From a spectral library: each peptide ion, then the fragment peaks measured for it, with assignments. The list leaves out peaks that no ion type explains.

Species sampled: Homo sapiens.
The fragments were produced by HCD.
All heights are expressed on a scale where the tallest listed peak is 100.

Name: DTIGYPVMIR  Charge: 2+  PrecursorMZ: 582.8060
136.075  17 Imm-Y
158.092  2 y1-NH3
169.133  6 internal PV-CO
171.112  3 internal IG
175.119  15 y1
187.144  5 internal TI-CO
189.087  20 a2
193.097  3 internal GY-CO
197.128  8 internal PV
199.071  11 b2-H2O
215.139  2 internal TI
217.081  23 b2
217.137  2 internal MI-CO
221.092  2 internal GY
245.131  2 internal MI
271.176  3 y2-NH3
272.160  1 internal TIG
288.203  2 y2
308.185  9 y5(2+)
312.155  15 b3-H2O
318.144  3 internal GYP
328.168  9 internal PVM
330.165  3 b3
360.192  1 internal YPV
369.176  3 b4-H2O
387.187  11 b4
389.716  1 y6(2+)
402.217  6 y3-NH3
417.212  2 internal GYPV
419.243  5 y3
441.252  2 internal PVMI
518.310  5 y4
598.337  8 y5-NH3
615.364  97 y5
761.399  2 y6-NH3
778.427  21 y6
818.423  2 y7-NH3
835.449  100 y7
948.531  20 y8
Confidence: 0.99